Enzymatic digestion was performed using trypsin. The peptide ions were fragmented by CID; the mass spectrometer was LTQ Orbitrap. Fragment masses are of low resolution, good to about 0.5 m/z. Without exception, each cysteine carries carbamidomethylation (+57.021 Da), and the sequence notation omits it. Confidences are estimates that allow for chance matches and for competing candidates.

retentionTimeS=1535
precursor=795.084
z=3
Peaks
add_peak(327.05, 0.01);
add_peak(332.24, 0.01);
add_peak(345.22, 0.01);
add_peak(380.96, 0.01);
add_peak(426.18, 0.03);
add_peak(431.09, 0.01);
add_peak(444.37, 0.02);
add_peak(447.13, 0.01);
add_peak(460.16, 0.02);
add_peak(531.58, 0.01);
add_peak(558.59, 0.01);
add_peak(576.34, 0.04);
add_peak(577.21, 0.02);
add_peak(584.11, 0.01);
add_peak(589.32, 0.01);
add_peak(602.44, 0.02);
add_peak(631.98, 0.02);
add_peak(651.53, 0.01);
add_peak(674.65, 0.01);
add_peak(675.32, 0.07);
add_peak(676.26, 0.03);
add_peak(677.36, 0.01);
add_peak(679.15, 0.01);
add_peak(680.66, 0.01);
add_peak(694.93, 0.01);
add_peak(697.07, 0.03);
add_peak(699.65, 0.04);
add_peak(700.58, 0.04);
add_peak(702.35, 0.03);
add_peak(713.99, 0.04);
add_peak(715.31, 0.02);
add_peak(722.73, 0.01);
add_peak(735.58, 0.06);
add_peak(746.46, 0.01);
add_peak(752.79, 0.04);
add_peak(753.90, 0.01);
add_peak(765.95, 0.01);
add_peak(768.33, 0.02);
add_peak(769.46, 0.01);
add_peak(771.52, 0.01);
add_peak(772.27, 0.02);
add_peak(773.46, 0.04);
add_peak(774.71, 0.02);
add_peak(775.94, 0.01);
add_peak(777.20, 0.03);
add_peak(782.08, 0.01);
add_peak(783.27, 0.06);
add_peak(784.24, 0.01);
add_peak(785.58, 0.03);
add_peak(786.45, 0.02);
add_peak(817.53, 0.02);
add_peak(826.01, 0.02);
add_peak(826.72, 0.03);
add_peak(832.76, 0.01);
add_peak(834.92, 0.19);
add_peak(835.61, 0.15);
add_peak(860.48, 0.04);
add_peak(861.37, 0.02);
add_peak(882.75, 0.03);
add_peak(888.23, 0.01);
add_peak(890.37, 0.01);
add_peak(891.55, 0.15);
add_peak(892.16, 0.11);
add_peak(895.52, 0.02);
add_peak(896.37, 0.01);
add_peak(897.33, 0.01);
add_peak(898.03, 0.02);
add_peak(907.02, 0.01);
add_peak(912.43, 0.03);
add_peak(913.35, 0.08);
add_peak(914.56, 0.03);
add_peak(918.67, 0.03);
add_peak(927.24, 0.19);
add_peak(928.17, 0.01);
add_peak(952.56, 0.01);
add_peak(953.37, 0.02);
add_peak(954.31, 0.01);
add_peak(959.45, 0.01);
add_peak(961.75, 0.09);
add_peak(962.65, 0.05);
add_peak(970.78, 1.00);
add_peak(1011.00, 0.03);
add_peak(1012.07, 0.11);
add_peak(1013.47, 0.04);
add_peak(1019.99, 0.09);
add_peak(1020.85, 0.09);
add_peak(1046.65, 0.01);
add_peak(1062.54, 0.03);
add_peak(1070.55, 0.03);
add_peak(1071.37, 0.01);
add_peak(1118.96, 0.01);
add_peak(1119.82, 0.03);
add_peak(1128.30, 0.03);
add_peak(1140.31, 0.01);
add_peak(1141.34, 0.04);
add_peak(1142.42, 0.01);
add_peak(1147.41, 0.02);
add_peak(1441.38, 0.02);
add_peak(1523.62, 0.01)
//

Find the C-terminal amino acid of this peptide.
K = lysine.

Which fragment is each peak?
[(702.35, "y6+"), (773.46, "y7+"), (860.48, "y8+"), (735.58, "y14++"), (834.92, "y16++"), (891.55, "y17++"), (927.24, "y18++"), (970.78, "y19++"), (1019.99, "y20++"), (1070.55, "y21++"), (1128.30, "y22++"), (715.31, "b8+"), (898.03, "b19++"), (826.01, "y16-H2O++"), (961.75, "y19-H2O++"), (426.18, "b5-H2O+"), (768.33, "b9-H2O+"), (769.46, "b9-H2O+ isotope"), (861.37, "y8+ isotope")]

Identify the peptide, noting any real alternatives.
AGDTVSAIAQAHNTSVSAIEKANK
Reliability: high

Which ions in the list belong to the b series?
b8 and b19.

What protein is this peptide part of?
Extracellular transglycosylase (lp_0302, F9UTQ7), residues 33 to 56.

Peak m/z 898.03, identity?
The ion at m/z 898.03 is b19++, corresponding to the first 19 residues (AGDTVSAIAQAHNTSVSAI), charge 2+.

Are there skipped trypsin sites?
1 in total, after K21.